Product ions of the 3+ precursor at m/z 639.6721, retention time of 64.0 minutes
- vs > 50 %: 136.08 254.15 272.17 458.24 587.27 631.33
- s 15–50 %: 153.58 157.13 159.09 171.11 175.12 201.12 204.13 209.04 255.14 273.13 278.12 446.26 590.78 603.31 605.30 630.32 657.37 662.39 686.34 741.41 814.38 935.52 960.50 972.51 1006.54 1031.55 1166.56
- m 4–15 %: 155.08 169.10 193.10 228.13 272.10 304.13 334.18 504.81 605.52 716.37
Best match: GAALIHVVDLNGAVEGEPR
How sure: fairly high, 90%
Modifications: none; Calculated mass: 1916.0116 Da; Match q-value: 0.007; Protein match: 1-(5-phosphoribosyl)-5-[(5-phosphoribosylamino)methylideneamino] imidazole-4-carboxamide isomerase (hisA, A0A0K2G9K1); Protein's organism: Nitrospira moscoviensis
Identified fragments: 175.12 = y1, 228.13 = GAV internal, 255.14 = y2-NH3, 272.17 = y2, 458.24 = y4, 587.27 = y5, 662.39 = b7, 686.34 = y6

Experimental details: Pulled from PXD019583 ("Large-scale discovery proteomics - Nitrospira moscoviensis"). Derived from Nitrospira moscoviensis. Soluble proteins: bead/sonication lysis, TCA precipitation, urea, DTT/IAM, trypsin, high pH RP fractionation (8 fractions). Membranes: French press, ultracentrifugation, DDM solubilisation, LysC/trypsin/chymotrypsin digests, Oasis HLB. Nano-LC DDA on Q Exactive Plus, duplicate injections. Sample conditions: run type: fraction series; strain: M-1; genome: NZ_CP011801.1; material: cells; medium: NOB mineral salts medium with nitrite; setting: membrane bioreactor, steady state; extract: soluble protein fraction, high pH reversed-phase fractionated; fraction: high pH fraction 8. Protease for the digest: trypsin.